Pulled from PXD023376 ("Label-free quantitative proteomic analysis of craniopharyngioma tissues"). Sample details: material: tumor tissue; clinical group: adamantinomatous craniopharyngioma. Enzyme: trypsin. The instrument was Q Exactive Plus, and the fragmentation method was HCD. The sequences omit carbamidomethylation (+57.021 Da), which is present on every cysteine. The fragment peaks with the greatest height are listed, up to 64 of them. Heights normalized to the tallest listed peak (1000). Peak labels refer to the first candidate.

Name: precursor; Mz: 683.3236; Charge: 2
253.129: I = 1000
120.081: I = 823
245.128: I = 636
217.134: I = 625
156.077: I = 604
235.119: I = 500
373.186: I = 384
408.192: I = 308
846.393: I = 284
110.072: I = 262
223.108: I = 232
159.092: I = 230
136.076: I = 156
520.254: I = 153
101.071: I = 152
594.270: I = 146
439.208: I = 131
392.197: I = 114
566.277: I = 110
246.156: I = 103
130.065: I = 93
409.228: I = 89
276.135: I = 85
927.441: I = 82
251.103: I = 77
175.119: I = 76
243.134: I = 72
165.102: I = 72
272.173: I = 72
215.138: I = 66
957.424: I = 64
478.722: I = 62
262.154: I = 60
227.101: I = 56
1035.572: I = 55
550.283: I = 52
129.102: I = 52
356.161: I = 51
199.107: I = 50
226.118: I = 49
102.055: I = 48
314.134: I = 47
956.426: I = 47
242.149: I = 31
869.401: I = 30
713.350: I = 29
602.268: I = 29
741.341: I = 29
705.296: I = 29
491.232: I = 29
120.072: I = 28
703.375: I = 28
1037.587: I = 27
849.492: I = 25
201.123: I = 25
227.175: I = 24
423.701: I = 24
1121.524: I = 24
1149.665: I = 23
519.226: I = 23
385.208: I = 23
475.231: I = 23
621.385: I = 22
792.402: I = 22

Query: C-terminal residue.
Histidine (H).

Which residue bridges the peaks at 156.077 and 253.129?
The gap equals 97.052 and corresponds to proline (P), which has a residue mass of 97.053.

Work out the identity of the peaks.
| m/z | ion |
|---|---|
| 156.077 | y1 +H |
| 253.129 | y2 +P |
| 439.208 | y3 +W |
| 602.268 | y4 +Y |
| 846.393 | y6 +PF |
| 423.701 | y6^2+ |
| 1121.524 | y8 +FQ |
| 245.128 | b2 +FP |
| 392.197 | b3 +F |
| 520.254 | b4 +Q |
| 927.441 | b7 +PFY |
| 235.119 | y2-18 |
| 957.424 | y7-17 |
| 217.134 | a2 |
| 226.118 | int. QP |
| 276.135 | int. FQ |
| 373.186 | int. PFQ |
| 408.192 | int. PFY |
| 594.270 | int. PFYW |
| 101.071 | Imm-Q |
| 110.072 | Imm-H |
| 120.081 | Imm-F |
| 136.076 | Imm-Y |
| 159.092 | Imm-W |

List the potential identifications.
1) FPFQPFYWPH | 0.99

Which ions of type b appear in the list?
b2, b3, b4 and b7.

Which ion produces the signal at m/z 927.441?
m/z 927.441 corresponds to b7, i.e. the first 7 residues (FPFQPFY), charge 1+.